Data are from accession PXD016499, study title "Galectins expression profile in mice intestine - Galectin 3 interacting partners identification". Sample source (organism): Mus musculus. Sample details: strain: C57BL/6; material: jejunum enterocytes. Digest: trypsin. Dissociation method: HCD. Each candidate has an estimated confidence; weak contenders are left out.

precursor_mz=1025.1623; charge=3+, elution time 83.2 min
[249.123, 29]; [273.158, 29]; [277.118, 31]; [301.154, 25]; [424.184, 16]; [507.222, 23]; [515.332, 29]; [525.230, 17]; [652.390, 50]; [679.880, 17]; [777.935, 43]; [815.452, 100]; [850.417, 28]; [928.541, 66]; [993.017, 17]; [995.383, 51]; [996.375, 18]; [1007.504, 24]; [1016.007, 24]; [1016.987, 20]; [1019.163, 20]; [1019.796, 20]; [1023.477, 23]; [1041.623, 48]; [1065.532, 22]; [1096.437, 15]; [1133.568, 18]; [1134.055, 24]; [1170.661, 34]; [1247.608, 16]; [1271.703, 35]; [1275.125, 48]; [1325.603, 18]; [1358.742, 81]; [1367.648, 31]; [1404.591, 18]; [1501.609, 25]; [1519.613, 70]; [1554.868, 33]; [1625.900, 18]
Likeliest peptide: EFFTPWHDSQEDPVSTELIYHQVLR 0.99
PTMs: none | Elemental formula: C141H201N35O43 | Theoretical neutral mass: 3072.4618 Da | Explained intensity: 69% | Backbone bonds with an ion: 15 of 24 | Protein: Unconventional myosin-VIIb (Myo7b, Q99MZ6) | Organism: Mus musculus | Stretches of unproven order: E1-F2, P5-W6, H7-D8, S9-E11, P13-V14, Q22-R25
Explained peaks:
249.123 → a2
277.118 → b2
424.184 → b3
507.222 → b4-18
515.332 → y4
525.230 → b4
652.390 → y5
679.880 → y11^2
777.935 → y13^2
815.452 → y6
928.541 → y7
1007.504 → y17^2
1019.163 → prec-18^3
1041.623 → y8
1133.568 → y19^2
1170.661 → y9
1271.703 → y10
1275.125 → y21^2
1358.742 → y11
1404.591 → b11
1501.609 → b12-18
1519.613 → b12
1554.868 → y13